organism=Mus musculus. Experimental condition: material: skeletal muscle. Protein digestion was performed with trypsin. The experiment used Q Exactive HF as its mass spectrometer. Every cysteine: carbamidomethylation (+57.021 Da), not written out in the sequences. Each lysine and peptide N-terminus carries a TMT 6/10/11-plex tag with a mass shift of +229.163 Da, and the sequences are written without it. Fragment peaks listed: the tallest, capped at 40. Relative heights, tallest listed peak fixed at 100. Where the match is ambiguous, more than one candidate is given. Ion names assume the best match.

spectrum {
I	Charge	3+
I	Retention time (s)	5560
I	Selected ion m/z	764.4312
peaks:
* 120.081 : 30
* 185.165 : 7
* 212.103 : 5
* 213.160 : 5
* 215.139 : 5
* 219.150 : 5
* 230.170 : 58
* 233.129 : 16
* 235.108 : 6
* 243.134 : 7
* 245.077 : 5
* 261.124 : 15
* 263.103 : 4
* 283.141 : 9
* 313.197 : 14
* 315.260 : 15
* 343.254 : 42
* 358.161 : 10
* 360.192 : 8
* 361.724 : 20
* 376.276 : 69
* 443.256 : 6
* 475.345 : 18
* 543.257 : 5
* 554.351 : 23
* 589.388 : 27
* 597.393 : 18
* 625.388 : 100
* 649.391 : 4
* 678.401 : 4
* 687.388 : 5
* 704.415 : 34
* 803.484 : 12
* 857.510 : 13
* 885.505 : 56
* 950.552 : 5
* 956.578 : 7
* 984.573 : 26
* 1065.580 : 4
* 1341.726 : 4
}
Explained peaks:
376.28,y1 +K
475.35,y2 +V
589.39,y3 +N
704.42,y4 +D
803.48,y5 +V
950.55,y6 +F
1065.58,y7 +D
343.25,b1 +I
554.35,b3 +PN
625.39,b4 +A
885.51,b6 +PY
984.57,b7 +V
1341.73,b10 +LED
687.39,y4-NH3
315.26,a1
597.39,a4
857.51,a6
956.58,a7
185.17,int VL-CO
212.10,int PN
213.16,int VL
215.14,int LE-CO
233.13,int PY-CO
235.11,int DF-CO
243.13,int LE
245.08,int ED
261.12,int PY
263.10,int DF
283.14,int PNA
358.16,int LED
360.19,int PYV
543.26,int PNAPY
120.08,imm F
230.17,tag ion
Best match: IPNAPYVLEDFVDNVK
Match probability: 99%
Mods: only the fixed ones
Formula: C101[13C]8H169N21[15N]2O30
Calculated monoisotopic mass: 2290.2615 Da
Precursor error: +4.5 ppm
Matched intensity: 93%
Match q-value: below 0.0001
Neutral mass: 2290.272 Da
Residues the ladder does not order: P2-N3, P5-Y6, L8-E9